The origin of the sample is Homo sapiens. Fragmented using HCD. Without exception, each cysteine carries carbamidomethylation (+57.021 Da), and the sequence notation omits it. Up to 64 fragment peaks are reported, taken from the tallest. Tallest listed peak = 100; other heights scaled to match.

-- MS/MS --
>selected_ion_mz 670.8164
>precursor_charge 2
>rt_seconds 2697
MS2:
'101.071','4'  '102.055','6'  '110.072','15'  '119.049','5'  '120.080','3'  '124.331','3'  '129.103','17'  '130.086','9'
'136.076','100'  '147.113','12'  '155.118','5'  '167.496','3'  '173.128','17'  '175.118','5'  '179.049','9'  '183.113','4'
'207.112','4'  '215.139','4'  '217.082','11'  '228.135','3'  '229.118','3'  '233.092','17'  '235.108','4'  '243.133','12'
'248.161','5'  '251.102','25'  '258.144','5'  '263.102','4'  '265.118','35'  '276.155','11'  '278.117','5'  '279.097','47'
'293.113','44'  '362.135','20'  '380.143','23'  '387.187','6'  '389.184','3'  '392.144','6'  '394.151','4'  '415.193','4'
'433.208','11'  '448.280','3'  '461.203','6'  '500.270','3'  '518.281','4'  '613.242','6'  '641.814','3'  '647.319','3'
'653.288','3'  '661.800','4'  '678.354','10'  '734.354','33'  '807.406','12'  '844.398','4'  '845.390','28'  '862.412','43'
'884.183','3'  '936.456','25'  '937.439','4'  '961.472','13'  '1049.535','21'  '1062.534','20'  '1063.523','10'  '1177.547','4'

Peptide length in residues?
A total of 11 residues.

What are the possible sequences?
YDTVQSELEEK
Est. probability: 0.99

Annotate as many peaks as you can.
y1 at 147.113, y2 at 276.155, y4 at 518.281, y5 at 647.319, y6 at 734.354, y7 at 862.412, y8 at 961.472, y9 at 1062.534, y10 at 1177.547, b2 at 279.097, b3 at 380.143, y1-H2O at 129.103, y1-NH3 at 130.086, y2-H2O at 258.144, y3-H2O at 387.187, y4-H2O at 500.270, y7-H2O at 844.398, y7-NH3 at 845.390, b3-H2O at 362.135, b4-H2O at 461.203, a2 at 251.102, parent-H2O++ at 661.800, int(EL-CO) at 215.139, int(DT) at 217.082, int(VQ) at 228.135, int(EL) at 243.133, immonium Q at 101.071, immonium E at 102.055, immonium Y at 136.076

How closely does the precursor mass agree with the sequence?
The m/z should be 670.8144 in theory, so the error is +2.9 ppm.

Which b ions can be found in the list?
b2 and b3.

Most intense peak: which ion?
The peak at m/z 136.076 belongs to immonium Y, i.e. the immonium ion of tyrosine.

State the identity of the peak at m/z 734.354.
mz=734.354; ion=y6; description=the last 6 residues (SELEEK), charge 1+